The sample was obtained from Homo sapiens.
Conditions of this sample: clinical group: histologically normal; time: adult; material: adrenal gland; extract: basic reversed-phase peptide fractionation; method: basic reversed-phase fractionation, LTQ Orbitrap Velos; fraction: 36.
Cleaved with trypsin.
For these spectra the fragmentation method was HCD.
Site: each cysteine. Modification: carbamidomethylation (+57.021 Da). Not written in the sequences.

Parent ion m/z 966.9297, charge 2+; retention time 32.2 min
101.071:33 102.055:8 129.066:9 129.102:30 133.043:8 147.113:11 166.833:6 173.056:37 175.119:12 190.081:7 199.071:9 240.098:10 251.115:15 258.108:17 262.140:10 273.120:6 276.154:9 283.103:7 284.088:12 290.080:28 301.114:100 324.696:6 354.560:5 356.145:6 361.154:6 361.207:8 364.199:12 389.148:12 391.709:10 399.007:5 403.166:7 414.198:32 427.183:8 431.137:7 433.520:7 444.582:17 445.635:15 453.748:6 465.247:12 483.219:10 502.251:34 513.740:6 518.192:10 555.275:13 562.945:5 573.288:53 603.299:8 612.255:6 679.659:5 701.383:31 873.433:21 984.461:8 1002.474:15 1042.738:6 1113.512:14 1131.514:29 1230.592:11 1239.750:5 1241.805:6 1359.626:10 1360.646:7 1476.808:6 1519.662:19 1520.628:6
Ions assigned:
- 147.113: y1
- 262.140: y2
- 361.207: y3
- 573.288: y5
- 701.383: y6
- 873.433: y8
- 1002.474: y9
- 1131.514: y10
- 1230.592: y11
- 1359.626: y12
- 1519.662: y13
- 173.056: b1
- 301.114: b2
- 414.198: b3
- 129.102: y1-H2O
- 555.275: y5-H2O
- 984.461: y9-H2O
- 1113.512: y10-H2O
- 283.103: b2-H2O
- 284.088: b2-NH3
- 273.120: a2
- 290.080: internal CE
- 389.148: internal CEV
- 403.166: internal ICE
- 427.183: internal PDVD
- 518.192: internal CEVE
- 101.071: Imm-Q
- 102.055: Imm-E
- 133.043: Imm-C(cam)
Assignment: [Carbamyl]-EQICEVEEGDKPDVDK
Match confidence: very strong, 99%
Not ruled out: none
Modified residues: carbamylation on the N-terminus
Monoisotopic mass: 1931.8419 Da
Precursor error: +1.5 ppm
Share of listed intensity explained: 65%
Protein match: Retinaldehyde dehydrogenase 3 (ALDH1A3, P47895)
Position in protein: 58-73
Species: Homo sapiens